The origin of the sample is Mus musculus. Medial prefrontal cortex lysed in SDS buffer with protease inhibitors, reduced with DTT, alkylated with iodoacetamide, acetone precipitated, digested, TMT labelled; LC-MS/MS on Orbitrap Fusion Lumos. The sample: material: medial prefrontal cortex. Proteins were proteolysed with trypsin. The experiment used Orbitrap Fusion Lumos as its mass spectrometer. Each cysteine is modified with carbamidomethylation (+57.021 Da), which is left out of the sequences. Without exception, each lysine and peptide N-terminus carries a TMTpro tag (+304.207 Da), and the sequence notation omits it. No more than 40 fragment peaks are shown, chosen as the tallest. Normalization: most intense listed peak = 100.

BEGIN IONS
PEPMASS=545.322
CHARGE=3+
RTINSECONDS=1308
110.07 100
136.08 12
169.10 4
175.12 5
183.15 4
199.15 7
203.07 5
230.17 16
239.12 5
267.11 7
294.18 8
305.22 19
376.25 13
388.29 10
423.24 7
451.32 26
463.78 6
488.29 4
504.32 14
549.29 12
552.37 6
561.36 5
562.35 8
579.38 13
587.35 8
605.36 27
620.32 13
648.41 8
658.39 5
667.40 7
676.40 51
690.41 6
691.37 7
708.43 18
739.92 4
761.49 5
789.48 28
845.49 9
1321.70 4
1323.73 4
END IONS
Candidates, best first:
- AQTALHEQK, very likely
Modifications: only the fixed ones; Calculated mass: 1632.9444 Da; Observed mass: 1632.944 Da; Order taken from the database: none
Identified fragments:
immonium H 110.07
internal HE-CO 239.12
internal HE 267.11
whole tag 305.22
b1 376.25
y4^2 423.24
y1 451.32
b6^2 463.78
b2 504.32
y2-NH3 562.35
y2 579.38
b3-H2O 587.35
b3 605.36
b4-H2O 658.39
b4 676.40
y3-H2O 690.41
y3 708.43
a5 761.49
b5 789.48
y4 845.49